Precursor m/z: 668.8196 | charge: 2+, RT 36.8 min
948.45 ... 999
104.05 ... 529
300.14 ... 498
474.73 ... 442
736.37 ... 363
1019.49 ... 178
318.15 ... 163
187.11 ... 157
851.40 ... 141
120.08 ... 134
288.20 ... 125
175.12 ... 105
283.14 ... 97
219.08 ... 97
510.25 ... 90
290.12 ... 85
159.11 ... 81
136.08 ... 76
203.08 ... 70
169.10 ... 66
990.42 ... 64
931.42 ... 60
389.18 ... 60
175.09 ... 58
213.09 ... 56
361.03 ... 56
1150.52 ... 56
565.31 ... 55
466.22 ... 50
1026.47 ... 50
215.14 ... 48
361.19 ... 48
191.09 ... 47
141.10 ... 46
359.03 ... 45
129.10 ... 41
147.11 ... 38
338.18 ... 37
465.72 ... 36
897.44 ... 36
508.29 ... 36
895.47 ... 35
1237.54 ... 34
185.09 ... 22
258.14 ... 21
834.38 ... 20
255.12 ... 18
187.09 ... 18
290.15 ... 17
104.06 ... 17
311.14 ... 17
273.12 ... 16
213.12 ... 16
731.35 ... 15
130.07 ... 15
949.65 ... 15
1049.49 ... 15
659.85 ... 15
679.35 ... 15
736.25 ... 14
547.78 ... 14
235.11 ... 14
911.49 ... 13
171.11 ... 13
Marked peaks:
y1: 175.12
y2: 338.18
y4: 508.29
y5: 565.31
y6: 679.35
y7: 736.37
y8: 851.40
y9: 948.45
y9^2+: 474.73
y10: 1019.49
y10^2+: 510.25
b2: 187.11
b3: 318.15
b4: 389.18
y8-17: 834.38
y9-17: 931.42
y9-18^2+: 465.72
y9-17^2+: 466.22
b2-18: 169.10
b3-18: 300.14
a2: 159.11
a4: 361.19
int GL: 171.11
int MA-28: 175.09
int PD-28: 185.09
int SM-28: 191.09
int MA: 203.08
int PD: 213.09
int SM: 219.08
int SMA: 290.12
immonium M: 104.05
immonium Y: 136.08
Top hit: VSMAPDGNGGLYR
Match probability: 99%
Modifications: none; Calculated mass: 1335.6241 Da; Precursor mass error: +0.4 ppm; Protein match: UDP-N-acetylhexosamine pyrophosphorylase (UAP1, Q16222); Stretches of unproven order: V1-S2, G10-L11

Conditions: Derived from Homo sapiens. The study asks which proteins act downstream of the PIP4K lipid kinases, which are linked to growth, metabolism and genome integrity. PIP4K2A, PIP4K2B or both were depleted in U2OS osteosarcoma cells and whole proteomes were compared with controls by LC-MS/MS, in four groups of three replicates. Experimental condition: strain: U2OS; material: cells. Cleaved with trypsin. Spectrometer: Q Exactive.